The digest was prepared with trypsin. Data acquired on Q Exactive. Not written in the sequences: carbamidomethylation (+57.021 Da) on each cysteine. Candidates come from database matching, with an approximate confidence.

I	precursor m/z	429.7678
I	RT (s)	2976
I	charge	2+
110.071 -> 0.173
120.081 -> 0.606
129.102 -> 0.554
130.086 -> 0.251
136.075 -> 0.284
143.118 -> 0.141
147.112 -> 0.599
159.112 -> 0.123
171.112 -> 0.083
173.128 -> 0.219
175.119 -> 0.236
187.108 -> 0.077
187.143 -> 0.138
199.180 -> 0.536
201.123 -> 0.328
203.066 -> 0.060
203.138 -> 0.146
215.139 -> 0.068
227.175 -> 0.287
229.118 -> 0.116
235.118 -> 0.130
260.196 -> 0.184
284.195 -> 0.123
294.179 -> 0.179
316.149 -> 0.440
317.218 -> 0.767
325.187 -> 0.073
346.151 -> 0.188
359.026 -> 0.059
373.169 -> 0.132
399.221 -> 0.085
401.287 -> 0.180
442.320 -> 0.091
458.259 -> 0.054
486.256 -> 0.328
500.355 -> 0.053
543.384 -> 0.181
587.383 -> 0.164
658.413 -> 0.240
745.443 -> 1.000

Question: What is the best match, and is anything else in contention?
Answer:
#1 ISDLIGLK	very high

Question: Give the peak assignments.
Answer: y1-H2O+ (129.102), y1-NH3+ (130.086), internal-IG-CO (143.118), y1+ (147.112), internal-IG (171.112), a2+ (173.128), internal-LI-CO (199.180), b2+ (201.123), internal-SD (203.066), internal-LI (227.175), internal-DL (229.118), y2+ (260.196), internal-LIG (284.195), b3+ (316.149), y3+ (317.218), internal-DLIG (399.221), y5+ (543.384), y6+ (658.413), y7+ (745.443)

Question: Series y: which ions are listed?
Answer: y1, y2, y3, y5, y6 and y7.

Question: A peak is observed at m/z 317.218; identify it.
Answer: At m/z 317.218 the ion is y3+, which denotes the last 3 residues (GLK), charge 1+.

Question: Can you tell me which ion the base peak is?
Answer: At m/z 745.443 the ion is y7+, which denotes the last 7 residues (SDLIGLK), charge 1+.